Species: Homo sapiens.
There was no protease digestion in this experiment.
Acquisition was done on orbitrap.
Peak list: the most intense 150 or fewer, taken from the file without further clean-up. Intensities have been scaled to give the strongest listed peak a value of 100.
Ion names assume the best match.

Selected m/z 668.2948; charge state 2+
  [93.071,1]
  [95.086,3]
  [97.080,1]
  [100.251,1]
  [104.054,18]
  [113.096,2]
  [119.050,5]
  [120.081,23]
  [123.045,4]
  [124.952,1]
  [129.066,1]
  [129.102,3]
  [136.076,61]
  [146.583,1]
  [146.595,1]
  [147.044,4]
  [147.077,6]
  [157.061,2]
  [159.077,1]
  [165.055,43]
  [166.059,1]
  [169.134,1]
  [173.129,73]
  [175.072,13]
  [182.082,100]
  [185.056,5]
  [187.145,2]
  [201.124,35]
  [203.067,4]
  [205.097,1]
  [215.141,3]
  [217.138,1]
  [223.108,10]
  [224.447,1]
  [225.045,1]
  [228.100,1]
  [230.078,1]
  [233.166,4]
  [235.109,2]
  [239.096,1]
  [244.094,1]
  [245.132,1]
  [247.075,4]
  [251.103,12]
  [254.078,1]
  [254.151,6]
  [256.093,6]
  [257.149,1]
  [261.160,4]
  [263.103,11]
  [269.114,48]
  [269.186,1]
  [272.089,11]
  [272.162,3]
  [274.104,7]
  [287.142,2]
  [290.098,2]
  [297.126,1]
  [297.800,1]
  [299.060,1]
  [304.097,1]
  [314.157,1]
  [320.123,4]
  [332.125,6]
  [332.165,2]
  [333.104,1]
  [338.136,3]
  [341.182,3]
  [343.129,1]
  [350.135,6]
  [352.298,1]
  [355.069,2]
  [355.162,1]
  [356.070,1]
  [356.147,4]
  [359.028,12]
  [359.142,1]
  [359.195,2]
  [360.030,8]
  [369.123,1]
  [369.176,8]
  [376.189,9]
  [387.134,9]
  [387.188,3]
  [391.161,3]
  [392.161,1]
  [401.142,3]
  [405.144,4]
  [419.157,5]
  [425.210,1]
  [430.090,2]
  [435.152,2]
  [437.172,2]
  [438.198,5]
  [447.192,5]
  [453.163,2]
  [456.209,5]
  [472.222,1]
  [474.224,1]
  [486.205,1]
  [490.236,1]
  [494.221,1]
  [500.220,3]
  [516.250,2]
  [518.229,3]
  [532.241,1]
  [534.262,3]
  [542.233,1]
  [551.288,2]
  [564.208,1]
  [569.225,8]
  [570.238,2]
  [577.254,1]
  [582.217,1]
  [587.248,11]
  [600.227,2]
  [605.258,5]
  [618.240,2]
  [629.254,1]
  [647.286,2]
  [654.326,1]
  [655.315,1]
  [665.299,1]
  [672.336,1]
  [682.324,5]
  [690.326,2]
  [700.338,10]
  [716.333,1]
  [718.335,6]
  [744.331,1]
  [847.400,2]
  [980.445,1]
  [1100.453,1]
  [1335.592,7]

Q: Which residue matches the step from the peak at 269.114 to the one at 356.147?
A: The interval measures 87.033 and matches serine (S), residue mass 87.032.

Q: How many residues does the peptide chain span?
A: Residue count: 12.

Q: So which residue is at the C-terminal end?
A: Tyrosine, symbol Y.

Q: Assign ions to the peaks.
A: [(104.054, "imm M"), (120.081, "imm F"), (136.076, "imm Y"), (147.077, "internal SS-CO"), (157.061, "internal SS-H2O"), (159.077, "internal GT"), (173.129, "a2"), (175.072, "internal SS"), (182.082, "y1"), (185.056, "internal DS-H2O"), (187.145, "internal TL-CO"), (201.124, "b2"), (203.067, "internal DS"), (215.141, "internal TL"), (217.138, "internal LM-CO"), (233.166, "internal LF-CO"), (235.109, "internal FD-CO"), (245.132, "internal LM"), (247.075, "internal MD"), (251.103, "y2-H2O"), (254.151, "internal GTL-H2O"), (256.093, "internal DGT-H2O"), (261.160, "internal LF"), (263.103, "internal FD"), (269.114, "y2"), (272.089, "internal DSS-H2O"), (272.162, "internal GTL"), (274.104, "internal DGT"), (290.098, "internal DSS"), (304.097, "internal MDG"), (314.157, "b3-H2O"), (332.125, "internal FDS-H2O"), (332.165, "b3"), (338.136, "y3-H2O"), (350.135, "internal FDS"), (356.147, "y3"), (376.189, "internal LFD"), (387.188, "internal DGTL"), (405.144, "internal MDGT"), (447.192, "b4"), (453.163, "y4-H2O"), (486.205, "b5-H2O"), (587.248, "b6-H2O"), (600.227, "y5-H2O"), (605.258, "b6"), (618.240, "y5"), (700.338, "b7-H2O"), (847.400, "b8-H2O"), (980.445, "b9")]

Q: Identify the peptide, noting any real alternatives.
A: SLMDGTLFDSSY, firm

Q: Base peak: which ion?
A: The signal at m/z 182.082 corresponds to y1, namely the last residue (Y), charge 1+.

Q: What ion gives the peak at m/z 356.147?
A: At m/z 356.147: y3, corresponding to the last 3 residues (SSY), charge 1+.

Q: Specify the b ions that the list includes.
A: b2, b3, b4, b6 and b9.

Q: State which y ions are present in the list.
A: y1, y2, y3 and y5.